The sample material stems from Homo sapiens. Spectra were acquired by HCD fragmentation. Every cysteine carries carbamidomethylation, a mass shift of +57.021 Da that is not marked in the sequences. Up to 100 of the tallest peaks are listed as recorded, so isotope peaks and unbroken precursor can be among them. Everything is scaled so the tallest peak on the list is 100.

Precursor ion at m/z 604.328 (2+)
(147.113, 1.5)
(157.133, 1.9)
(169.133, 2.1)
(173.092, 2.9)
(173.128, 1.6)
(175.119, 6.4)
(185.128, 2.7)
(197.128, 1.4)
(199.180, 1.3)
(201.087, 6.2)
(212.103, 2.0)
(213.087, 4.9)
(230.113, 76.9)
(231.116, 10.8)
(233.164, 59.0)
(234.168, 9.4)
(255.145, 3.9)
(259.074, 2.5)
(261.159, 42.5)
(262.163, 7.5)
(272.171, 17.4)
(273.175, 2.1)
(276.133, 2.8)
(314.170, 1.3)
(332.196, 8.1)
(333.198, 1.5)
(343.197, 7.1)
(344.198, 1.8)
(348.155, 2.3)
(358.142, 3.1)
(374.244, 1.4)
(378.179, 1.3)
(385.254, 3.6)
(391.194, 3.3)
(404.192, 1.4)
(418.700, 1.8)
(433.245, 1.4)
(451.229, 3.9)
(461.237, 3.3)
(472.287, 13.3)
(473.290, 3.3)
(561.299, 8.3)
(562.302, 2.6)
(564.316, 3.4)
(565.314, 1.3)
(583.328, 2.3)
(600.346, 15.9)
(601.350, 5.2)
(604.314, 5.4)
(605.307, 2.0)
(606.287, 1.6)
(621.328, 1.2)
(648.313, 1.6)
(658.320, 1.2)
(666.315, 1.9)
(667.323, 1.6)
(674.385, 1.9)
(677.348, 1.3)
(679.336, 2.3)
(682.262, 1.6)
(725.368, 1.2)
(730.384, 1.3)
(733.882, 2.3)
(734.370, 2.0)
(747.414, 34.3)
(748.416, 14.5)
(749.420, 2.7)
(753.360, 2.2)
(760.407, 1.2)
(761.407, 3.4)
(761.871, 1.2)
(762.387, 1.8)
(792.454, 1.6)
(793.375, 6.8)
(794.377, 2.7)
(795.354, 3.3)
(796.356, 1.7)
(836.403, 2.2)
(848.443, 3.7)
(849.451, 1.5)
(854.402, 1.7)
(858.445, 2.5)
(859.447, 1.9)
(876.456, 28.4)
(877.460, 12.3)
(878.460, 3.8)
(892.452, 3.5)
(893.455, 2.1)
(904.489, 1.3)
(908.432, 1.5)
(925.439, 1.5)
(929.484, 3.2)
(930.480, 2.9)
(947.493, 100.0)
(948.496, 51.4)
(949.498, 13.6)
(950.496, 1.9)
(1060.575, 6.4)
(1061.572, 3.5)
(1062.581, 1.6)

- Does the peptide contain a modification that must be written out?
  Modifications to report: none.

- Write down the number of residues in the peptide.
  Its length is 10 residues.

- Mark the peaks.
  m/z 157.133: int. LA-CO
m/z 173.092: int. AE-CO
m/z 175.119: y1
m/z 185.128: int. LA
m/z 201.087: int. AE
m/z 233.164: a2
m/z 234.168: a2 M+1
m/z 255.145: y2-NH3
m/z 261.159: b2
m/z 262.163: b2 M+1
m/z 272.171: y2
m/z 273.175: y2 M+1
m/z 276.133: int. FQ
m/z 314.170: int. LAE
m/z 332.196: b3
m/z 333.198: b3 M+1
m/z 348.155: int. AEF
m/z 385.254: y3
m/z 433.245: a4
m/z 461.237: b4
m/z 472.287: y4
m/z 473.290: y4 M+1
m/z 600.346: y5
m/z 601.350: y5 M+1
m/z 730.384: y6-NH3
m/z 747.414: y6
m/z 748.416: y6 M+1
m/z 749.420: y6 M+2
m/z 858.445: y7-H2O
m/z 859.447: y7-H2O M+1
m/z 876.456: y7
m/z 877.460: y7 M+1
m/z 878.460: y7 M+2
m/z 929.484: y8-H2O
m/z 930.480: y8-H2O M+1
m/z 947.493: y8
m/z 948.496: y8 M+1
m/z 949.498: y8 M+2
m/z 950.496: y8 M+3
m/z 1060.575: y9
m/z 1061.572: y9 M+1
m/z 1062.581: y9 M+2

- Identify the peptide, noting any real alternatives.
    FLAEFQSIPR | 99%

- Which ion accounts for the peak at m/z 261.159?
  The signal at m/z 261.159 is annotated b2: the first 2 residues (FL), charge 1+.

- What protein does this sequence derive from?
  Receptor-type tyrosine-protein phosphatase C (PTPRC, P08575), residues 653 to 662.